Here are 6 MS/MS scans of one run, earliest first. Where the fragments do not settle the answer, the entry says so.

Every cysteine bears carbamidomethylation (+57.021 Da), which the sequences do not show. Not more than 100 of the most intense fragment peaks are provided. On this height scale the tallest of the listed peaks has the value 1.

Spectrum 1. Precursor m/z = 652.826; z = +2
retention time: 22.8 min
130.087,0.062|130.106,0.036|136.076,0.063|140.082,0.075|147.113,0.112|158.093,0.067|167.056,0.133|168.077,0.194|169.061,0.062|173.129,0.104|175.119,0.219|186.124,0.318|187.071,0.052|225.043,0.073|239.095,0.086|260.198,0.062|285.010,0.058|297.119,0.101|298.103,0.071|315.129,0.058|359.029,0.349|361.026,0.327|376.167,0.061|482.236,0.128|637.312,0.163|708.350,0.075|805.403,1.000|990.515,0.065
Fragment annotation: y1 (175.119), y5 (637.312), y6 (708.350), y7 (805.403), y9 (990.515), b3 (315.129), y3-NH3 (376.167), b2-H2O (168.077), b2-NH3 (169.061), b3-H2O (297.119), b3-NH3 (298.103), b5-H2O (482.236), a2 (158.093), internal-GK (186.124), internal-GE (187.071)
Proposed peptide: QGEGKPAPFMSR
How sure: fairly high
Stretches of unproven order: Q1-E3, G4-K5, P8-S11

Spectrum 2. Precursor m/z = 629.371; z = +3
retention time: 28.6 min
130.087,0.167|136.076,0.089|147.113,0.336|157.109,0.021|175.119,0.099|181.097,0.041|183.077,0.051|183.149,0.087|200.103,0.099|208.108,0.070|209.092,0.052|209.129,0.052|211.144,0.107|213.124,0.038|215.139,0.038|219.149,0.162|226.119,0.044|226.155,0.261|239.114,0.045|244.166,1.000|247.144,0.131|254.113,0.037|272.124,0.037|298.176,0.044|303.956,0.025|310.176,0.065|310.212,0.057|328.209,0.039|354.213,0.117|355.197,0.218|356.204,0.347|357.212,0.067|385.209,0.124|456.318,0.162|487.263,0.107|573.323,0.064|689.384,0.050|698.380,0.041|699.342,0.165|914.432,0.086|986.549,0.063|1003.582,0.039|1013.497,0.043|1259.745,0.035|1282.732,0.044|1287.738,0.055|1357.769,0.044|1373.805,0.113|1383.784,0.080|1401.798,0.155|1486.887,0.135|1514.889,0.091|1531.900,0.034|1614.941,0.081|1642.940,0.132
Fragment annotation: y1 (147.113), y2 (244.166), b2 (200.103), b3 (356.204), b9 (1003.582), b13 (1401.798), b14 (1514.889), b15 (1642.940), y1-NH3 (130.087), y2-H2O (226.155), y3-H2O (354.213), y3-NH3 (355.197), b2-NH3 (183.077), b6-NH3 (689.384), b9-NH3 (986.549), b12-H2O (1282.732), b13-H2O (1383.784), a3 (328.209), a13 (1373.805), a14 (1486.887), a15 (1614.941), internal-PL-CO (183.149), internal-PL (211.144), internal-TI (215.139), internal-QP (226.119), internal-PLS (298.176), internal-SPIS (385.209)
Proposed peptide: AQRPPRPLSPISTIQPK
How sure: fairly high
Stretches of unproven order: A1-Q2, P4-S9, P10-T13

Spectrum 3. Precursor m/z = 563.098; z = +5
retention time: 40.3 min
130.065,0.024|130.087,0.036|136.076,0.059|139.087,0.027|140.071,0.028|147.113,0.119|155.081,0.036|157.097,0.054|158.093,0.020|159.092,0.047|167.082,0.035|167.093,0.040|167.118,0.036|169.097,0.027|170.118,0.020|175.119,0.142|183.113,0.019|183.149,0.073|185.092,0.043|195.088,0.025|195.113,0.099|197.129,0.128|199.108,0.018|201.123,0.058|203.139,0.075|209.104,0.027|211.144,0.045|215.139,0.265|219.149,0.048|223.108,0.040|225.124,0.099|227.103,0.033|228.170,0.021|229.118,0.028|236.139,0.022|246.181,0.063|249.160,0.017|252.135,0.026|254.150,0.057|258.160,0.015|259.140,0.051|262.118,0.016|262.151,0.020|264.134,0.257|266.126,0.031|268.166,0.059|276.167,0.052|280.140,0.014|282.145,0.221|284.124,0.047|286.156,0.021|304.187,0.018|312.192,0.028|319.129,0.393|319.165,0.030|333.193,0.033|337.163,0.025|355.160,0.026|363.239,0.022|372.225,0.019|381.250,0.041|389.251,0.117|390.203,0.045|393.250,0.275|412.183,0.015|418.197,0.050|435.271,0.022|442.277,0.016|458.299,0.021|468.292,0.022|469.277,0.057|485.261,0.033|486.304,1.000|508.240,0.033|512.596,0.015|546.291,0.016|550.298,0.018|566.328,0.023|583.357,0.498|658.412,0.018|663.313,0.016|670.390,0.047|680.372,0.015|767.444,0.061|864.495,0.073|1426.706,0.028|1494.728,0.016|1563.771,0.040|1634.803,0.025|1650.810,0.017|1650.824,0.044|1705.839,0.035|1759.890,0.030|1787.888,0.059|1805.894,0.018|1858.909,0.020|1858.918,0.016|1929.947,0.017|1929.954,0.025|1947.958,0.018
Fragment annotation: y1 (175.119), y2 (276.167), y3 (389.251), y4 (486.304), y5 (583.357), y6 (670.390), y7 (767.444), y8 (864.495), b16 (1805.894), b18 (1947.958), y1-NH3 (158.093), y2-NH3 (259.140), y3-NH3 (372.225), y4-H2O (468.292), y4-NH3 (469.277), y5-NH3 (566.328), b2-H2O (225.124), b3-H2O (282.145), b5-H2O (508.240), b13-H2O (1494.728), b15-H2O (1650.824), b16-H2O (1787.888), b17-H2O (1858.918), b18-H2O (1929.954), a2 (215.139), internal-GP (155.081), internal-VG (157.097), internal-PS-H2O (167.082), internal-GH-CO (167.093), internal-PP-CO (167.118), internal-AP (169.097), internal-PL-CO (183.149), internal-PS (185.092), internal-GH (195.088), internal-PP (195.113), internal-PE-CO (199.108), internal-EV-CO (201.123), internal-HA (209.104), internal-PL (211.144), internal-PE (227.103), internal-EV (229.118), internal-GHA (266.126), internal-LGP (268.166), internal-HAA (280.140), internal-GPE (284.124), internal-PLT (312.192), internal-GHAA (337.163), internal-PEQ (355.160), internal-GPEQ (412.183)
Proposed peptide: ELGPEQLTHHLQEVGHAAPPSPPLTR
How sure: fairly high
Stretches of unproven order: E1-H16

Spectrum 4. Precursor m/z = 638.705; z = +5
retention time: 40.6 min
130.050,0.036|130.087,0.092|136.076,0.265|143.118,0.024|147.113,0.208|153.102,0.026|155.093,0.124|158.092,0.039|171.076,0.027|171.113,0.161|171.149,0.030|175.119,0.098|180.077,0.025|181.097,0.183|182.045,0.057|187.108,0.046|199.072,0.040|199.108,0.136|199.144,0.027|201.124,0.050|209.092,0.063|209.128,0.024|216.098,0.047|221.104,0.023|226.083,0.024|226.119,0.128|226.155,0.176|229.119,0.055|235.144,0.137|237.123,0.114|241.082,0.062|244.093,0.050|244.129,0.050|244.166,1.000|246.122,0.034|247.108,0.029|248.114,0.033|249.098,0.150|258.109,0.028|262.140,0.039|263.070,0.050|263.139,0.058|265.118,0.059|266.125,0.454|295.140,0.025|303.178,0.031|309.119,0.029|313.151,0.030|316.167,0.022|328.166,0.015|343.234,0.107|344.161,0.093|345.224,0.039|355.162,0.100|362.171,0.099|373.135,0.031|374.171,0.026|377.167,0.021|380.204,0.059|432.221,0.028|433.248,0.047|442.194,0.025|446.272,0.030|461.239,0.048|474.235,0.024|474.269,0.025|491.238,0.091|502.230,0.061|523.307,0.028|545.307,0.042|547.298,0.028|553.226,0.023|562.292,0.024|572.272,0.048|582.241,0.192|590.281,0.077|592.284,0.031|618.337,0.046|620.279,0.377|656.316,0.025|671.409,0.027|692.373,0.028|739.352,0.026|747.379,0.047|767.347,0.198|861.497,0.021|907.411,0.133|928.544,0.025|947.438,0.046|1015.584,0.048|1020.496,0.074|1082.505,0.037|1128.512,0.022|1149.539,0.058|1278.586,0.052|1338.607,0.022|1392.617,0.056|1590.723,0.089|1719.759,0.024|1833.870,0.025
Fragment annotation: y1 (147.113), y2 (244.166), y7 (861.497), y15 (1833.870), b2 (266.125), b4 (491.238), b4²⁺ (246.122), b5 (620.279), b6 (767.347), b9 (1128.512), y1-NH3 (130.087), y2-H2O (226.155), y4-H2O²⁺ (235.144), b2-H2O (248.114), b2-NH3 (249.098), b8-H2O (947.438), b11-H2O (1338.607), a5 (592.284), a6 (739.352), internal-PT-CO (171.113), internal-PT-H2O (181.097), internal-PT (199.108), internal-VE-CO (201.124), internal-TN (216.098), internal-NE-H2O (226.083), internal-QP (226.119), internal-VE (229.119), internal-TY-CO (237.123), internal-NE (244.093), internal-KD (244.129), internal-TY-H2O (247.108), internal-QE (258.109), internal-YV (263.139), internal-TY (265.118), internal-PTN-H2O (295.140), internal-PTN (313.151), internal-PTY-H2O (344.161), internal-PQE (355.162), internal-PTY (362.171), internal-NEE (373.135), internal-EFP (374.171), internal-EPTN (442.194), internal-PTYV (461.239), internal-PQEF (502.230), internal-FRKD (547.298), internal-PTYVE (590.281), imm. Y (136.076)
Proposed peptide: HQPQEFPTYVEPTNEEICEAFRKDPK
How sure: fairly high
Stretches of unproven order: H1-Q2, P3-Q4, P7-Y9, V10-E11, P12-E19, A20-D24

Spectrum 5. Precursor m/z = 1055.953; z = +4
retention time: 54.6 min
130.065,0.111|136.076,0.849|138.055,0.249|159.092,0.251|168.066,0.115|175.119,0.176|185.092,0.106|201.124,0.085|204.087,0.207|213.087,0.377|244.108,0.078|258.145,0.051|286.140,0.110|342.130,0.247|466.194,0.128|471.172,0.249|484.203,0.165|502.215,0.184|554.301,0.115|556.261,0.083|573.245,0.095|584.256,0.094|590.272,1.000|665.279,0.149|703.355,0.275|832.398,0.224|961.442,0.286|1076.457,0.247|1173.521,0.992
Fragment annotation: y1 (175.119), y5 (590.272), y6 (703.355), y7 (832.398), y8 (961.442), y10 (1173.521), b10 (1076.457), y5-NH3 (573.245), b5-NH3 (484.203), internal-PD-CO (185.092), internal-VT (201.124), internal-PD (213.087), internal-GW (244.108), internal-PDE (342.130), internal-PDEE (471.172), internal-PDEEL (584.256), imm. Y (136.076), imm. W (159.092)
Proposed peptide: QGDVTCVCGVGWAGDGYICGKDVDIDSYPDEELPCSAR
How sure: low

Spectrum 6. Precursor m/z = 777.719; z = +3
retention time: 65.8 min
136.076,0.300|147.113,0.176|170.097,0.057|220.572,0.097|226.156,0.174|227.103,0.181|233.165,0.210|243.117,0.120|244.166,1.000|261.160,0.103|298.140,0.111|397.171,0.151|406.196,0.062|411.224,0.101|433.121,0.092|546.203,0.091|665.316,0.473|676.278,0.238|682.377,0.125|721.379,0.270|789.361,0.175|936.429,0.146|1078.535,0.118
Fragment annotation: y1 (147.113), y2 (244.166), y6 (676.278), y7 (789.361), y8 (936.429), b4 (411.224), b7 (682.377), b11 (1078.535), y2-H2O (226.156), internal-PE (227.103), internal-LF-CO (233.165), internal-LF (261.160), internal-PEA (298.140), internal-PPSD (397.171), internal-SDDD (433.121)
Proposed peptide: IPEALTGPPSDFGLFLSDDDPK
How sure: fairly high
Stretches of unproven order: I1-A4, L5-G7, P8-D11, F12-L14, S17-D20

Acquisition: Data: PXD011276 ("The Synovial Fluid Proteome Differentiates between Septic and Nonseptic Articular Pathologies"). Species: Equus caballus. Sample conditions: material: synovial fluid; health: healthy; collection: post mortem, abattoir; extract: ProteoMiner low-abundance protein enrichment, on-bead tryptic digest. Protein cleavage by trypsin. Tandem mass spectra were obtained on Q Exactive.